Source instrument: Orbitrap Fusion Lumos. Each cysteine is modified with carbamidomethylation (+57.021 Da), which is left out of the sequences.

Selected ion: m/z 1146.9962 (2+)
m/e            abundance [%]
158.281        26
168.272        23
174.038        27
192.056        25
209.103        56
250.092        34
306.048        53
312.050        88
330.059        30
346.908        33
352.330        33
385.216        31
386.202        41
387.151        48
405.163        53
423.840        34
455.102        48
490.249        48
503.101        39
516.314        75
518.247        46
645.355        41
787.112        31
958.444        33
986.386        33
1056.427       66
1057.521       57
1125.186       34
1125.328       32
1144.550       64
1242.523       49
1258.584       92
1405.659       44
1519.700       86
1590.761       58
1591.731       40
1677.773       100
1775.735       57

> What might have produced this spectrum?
{"TSSEISANFNSVS(+79.97)DEELQQK": "99%"}

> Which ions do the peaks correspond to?
385.216 is y3-H2O; 386.202 is y3-NH3; 387.151 is b4-H2O; 405.163 is b4; 490.249 is a5; 516.314 is y4; 518.247 is b5; 645.355 is y5; 958.444 is y8-H3PO4; 1056.427 is y8; 1057.521 is y9-H3PO4; 1144.550 is y10-H3PO4; 1242.523 is y10; 1258.584 is y11-H3PO4; 1405.659 is y12-H3PO4; 1519.700 is y13-H3PO4; 1590.761 is y14-H3PO4; 1677.773 is y15-H3PO4; 1775.735 is y15

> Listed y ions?
y4, y5, y8, y10 and y15.